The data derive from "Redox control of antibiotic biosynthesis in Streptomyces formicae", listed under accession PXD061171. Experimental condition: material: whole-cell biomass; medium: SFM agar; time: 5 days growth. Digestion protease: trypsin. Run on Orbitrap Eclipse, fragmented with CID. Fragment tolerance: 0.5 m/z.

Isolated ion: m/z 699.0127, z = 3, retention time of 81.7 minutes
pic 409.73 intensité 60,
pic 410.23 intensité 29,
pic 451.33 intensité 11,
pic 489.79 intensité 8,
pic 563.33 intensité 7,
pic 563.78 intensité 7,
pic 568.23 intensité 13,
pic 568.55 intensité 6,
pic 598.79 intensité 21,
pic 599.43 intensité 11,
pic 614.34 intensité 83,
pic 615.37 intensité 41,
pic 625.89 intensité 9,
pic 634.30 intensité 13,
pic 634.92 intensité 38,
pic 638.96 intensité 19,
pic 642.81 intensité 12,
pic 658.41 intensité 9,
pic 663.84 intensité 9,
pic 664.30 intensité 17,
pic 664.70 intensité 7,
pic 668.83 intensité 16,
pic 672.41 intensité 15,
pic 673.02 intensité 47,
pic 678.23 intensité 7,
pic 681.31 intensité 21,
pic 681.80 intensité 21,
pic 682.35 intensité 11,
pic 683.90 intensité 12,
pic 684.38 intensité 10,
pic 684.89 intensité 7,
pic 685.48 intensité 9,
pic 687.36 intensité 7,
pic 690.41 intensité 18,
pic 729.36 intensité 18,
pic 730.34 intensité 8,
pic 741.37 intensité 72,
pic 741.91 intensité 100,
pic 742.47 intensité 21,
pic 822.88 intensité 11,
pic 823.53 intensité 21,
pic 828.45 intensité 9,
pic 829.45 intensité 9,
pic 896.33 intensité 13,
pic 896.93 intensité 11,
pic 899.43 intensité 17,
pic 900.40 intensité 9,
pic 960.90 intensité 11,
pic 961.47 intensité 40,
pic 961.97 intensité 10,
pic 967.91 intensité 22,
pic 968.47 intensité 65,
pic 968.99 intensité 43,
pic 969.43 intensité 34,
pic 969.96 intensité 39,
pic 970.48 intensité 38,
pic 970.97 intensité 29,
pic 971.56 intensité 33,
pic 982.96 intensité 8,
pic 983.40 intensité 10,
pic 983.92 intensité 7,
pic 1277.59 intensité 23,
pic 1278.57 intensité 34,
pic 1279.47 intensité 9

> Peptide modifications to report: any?
Yes (a TMTpro tag on the N-terminus and carbamidomethylation on C5).

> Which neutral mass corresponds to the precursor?
First m/z − 1.00728, then × 3: 2094.016 Da.

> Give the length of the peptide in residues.
14 residues in total.

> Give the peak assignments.
ion	m/z
y3 +FER	451.33
y4 +Y	614.34
y5 +D	729.36
y6 +V	828.45
y7 +A	899.43
y8 +A	970.48
y10 +C[Carbamidomethyl]F	1277.59
b4^2	409.73
b5^2 +C[Carbamidomethyl]	489.79
b6^2 +F	563.33
b7^2 +A	598.79
b8^2 +A	634.30
b9^2 +V	683.90
b10^2 +D	741.37
b11^2 +Y	822.88
b12^2 +F	896.33
b13^2 +E	960.90
y4 isotope	615.37
y5 isotope	730.34
y7 isotope	900.40

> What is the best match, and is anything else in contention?
[TMTpro]-RLEDC[Carbamidomethyl]FAAVDYFER (confident, 99%)

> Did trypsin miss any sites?
1 found, after R1.

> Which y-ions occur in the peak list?
y3, y4, y5, y6, y7, y8 and y10.

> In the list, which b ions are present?
b4, b5, b6, b7, b8, b9, b10, b11, b12 and b13.